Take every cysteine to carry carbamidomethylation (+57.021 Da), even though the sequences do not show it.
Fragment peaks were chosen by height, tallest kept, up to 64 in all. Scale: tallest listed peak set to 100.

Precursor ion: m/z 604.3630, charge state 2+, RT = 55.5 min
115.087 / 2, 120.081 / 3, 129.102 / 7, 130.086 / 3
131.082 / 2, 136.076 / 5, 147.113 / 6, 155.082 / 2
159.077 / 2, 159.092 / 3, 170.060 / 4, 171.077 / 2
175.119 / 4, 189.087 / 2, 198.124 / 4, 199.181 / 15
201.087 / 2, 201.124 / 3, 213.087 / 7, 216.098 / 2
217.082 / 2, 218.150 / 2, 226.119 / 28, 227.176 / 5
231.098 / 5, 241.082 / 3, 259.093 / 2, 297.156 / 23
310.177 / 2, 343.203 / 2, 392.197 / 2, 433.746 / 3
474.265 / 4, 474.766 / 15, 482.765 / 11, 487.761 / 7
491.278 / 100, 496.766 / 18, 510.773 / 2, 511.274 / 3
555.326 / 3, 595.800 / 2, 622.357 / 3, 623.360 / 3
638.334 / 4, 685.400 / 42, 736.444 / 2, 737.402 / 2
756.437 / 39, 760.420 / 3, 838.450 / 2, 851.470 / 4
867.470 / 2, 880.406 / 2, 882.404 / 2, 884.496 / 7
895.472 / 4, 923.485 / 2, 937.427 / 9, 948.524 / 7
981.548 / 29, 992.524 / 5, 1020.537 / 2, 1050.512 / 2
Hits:
#1 LIPQAPISVNR (very strong)
Intensity explained: 63% | Precursor neutral mass: 1206.711 Da
Fragment matches:
- y1, 175.119
- internal-PQ-CO, 198.124
- a2, 199.181
- internal-IS, 201.124
- internal-PQ, 226.119
- b2, 227.176
- internal-PQA, 297.156
- y6(2+), 343.203
- y8-H2O(2+), 433.746
- y9-NH3(2+), 482.765
- y9(2+), 491.278
- y6, 685.400
- y7, 756.437
- y8-NH3, 867.470
- y8, 884.496
- y9, 981.548
Looks chimeric with: TDPGTVFVMNK [z=2] - y1 147.113, b2 217.082, y3 392.197, y5 638.334, y6 737.402, y7 838.450, y8 895.472, y9 992.524

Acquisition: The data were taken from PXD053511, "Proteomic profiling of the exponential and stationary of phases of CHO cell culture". The sample was taken from Cricetulus griseus. Conditions of this sample: strain: CHO-K1GS (non-antibody producing); material: cell pellet; medium: CD FortiCHO with 4 mM L-glutamine; treatment: cycloheximide before harvest; dose: 100 µg/ml for 5 min; time: 96 h (exponential phase). Peptides were generated by digestion with trypsin. Setup: Orbitrap Eclipse, HCD.